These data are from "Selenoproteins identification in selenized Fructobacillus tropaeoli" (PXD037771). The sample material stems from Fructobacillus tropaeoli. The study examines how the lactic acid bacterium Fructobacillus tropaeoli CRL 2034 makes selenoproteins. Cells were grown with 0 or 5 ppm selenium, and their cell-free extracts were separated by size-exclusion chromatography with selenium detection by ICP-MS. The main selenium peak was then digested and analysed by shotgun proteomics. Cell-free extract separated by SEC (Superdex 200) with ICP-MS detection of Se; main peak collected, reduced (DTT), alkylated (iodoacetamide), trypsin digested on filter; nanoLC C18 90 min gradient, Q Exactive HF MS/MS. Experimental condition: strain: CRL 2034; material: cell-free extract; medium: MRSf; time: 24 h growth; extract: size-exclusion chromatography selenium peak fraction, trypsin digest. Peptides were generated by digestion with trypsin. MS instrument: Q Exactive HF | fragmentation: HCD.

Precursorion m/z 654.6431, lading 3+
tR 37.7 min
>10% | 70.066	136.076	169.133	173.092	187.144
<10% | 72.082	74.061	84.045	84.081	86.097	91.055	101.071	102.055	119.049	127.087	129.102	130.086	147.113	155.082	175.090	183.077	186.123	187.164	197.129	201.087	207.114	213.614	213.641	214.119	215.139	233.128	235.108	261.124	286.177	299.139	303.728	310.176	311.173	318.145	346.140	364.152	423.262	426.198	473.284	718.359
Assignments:
147.113	y(1)
74.061	y(1) 2+
310.176	y(2)
423.262	y(3)
718.359	y(12) 2+
201.087	b(2)
364.152	b(3)
129.102	y(1)-H2O
130.086	y(1)-NH3
183.077	b(2)-H2O
346.140	b(3)-H2O
102.055	a(1)
173.092	a(2)
169.133	internal PV-CO
186.123	internal VN-CO
197.129	internal PV
207.114	internal AY-CO
214.119	internal VN
233.128	internal YP-CO
235.108	internal AY
261.124	internal YP
311.173	internal PVN
426.198	internal PVND
70.066	Imm-P
72.082	Imm-V
84.045	Imm-E-H2O
84.081	Imm-K-NH3
86.097	Imm-L/I
136.076	Imm-Y
Best candidate: EAYYPVNDDKNTELYK
Confidence: 0.90
Modifications: none; Formula: C88H128N20O31; Calculated monoisotopic mass: 1960.9054 Da; Intensity explained: 76%; Cleavages seen: 6 of 15; Neutral mass: 1960.907 Da